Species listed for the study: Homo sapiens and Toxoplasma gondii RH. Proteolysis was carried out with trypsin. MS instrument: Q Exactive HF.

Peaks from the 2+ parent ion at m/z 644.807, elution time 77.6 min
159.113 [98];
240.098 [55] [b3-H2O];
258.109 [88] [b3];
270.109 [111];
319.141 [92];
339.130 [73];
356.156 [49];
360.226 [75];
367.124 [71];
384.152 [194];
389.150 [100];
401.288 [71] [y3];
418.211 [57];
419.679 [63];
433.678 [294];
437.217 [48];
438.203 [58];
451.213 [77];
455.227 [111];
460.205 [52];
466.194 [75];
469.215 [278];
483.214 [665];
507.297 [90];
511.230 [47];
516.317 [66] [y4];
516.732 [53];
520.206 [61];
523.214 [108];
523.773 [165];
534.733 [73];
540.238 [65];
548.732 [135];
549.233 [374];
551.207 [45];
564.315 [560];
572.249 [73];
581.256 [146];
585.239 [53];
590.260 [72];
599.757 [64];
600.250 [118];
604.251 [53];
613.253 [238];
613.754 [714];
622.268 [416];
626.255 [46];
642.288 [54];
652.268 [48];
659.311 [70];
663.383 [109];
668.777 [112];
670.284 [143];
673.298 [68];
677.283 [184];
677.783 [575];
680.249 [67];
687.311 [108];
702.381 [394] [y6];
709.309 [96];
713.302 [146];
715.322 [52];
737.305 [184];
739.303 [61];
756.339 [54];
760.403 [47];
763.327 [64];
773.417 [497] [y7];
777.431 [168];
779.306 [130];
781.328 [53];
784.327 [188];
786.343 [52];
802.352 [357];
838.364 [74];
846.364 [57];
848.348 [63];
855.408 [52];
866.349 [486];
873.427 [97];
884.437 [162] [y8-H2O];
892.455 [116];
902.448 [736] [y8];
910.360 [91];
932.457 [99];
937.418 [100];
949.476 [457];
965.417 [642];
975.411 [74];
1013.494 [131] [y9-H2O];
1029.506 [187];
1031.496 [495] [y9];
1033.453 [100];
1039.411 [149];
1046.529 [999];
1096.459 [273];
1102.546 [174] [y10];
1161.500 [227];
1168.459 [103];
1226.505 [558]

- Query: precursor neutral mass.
  With 1.00728 as the proton mass, (m/z − 1.00728) × 2 = 1287.599 Da.

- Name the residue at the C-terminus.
  Arginine, written R.

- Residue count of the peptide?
  12 amino acid residues.

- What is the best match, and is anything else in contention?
  DAAEEAGEDLLR (prob. 99%)

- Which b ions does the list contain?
  b3.

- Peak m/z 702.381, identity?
  m/z 702.381 corresponds to y6, i.e. the last 6 residues (GEDLLR), charge 1+.

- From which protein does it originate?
  Megakaryocyte stimulating factor, putative (BN1205_048125, A0A0F7V1J1, Toxoplasma gondii), residues 318 to 329 (not unique: other genes encoding it, 1).